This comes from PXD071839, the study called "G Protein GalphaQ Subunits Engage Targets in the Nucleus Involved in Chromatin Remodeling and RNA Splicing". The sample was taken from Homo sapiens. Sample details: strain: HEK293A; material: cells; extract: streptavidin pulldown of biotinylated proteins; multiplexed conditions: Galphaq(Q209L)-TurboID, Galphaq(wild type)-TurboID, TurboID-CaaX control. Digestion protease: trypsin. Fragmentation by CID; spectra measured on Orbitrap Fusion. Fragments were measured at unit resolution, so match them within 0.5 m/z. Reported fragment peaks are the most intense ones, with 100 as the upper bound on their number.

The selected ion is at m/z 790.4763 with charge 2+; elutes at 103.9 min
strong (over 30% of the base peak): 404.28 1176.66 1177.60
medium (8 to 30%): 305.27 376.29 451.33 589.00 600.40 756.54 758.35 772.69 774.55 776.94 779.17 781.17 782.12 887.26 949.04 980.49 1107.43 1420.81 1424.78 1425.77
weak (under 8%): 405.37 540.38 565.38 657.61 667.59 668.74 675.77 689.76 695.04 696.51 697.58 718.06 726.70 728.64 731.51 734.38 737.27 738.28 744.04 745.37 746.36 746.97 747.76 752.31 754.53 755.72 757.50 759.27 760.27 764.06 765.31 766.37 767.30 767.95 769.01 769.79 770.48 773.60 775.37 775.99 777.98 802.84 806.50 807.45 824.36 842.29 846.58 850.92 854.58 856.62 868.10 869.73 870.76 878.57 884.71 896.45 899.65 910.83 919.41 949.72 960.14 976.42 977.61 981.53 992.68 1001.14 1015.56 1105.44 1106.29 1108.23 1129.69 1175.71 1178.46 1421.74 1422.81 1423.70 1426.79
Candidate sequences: {"[TMTpro]-VPVGVQMNK[TMTpro]": "very high, 99%"}
Modified residues: a TMTpro tag on the N-terminus and a TMTpro tag on K9 | Chemical formula: C58[13C]14H124N14[15N]4O18S | Precursor error: -2.0 ppm | Explained intensity: 39% | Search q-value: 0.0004 | Source protein: Embigin (EMB, Q6PCB8) | Protein positions: 201-209 | Precursor neutral mass: 1578.938 Da | Residues the ladder does not order: P2-V3, G4-V5
Fragment ions:
mz,ion
376.29,a1
404.28,b1
405.37,b1 M+1
451.33,y1
565.38,y2
589.00,y8^2
600.40,b3
696.51,y3
756.54,b5
757.50,b5 M+1
807.45,y4-NH3
824.36,y4
980.49,y6
981.53,y6 M+1
1015.56,b7
1129.69,b8
1176.66,y8
1177.60,y8 M+1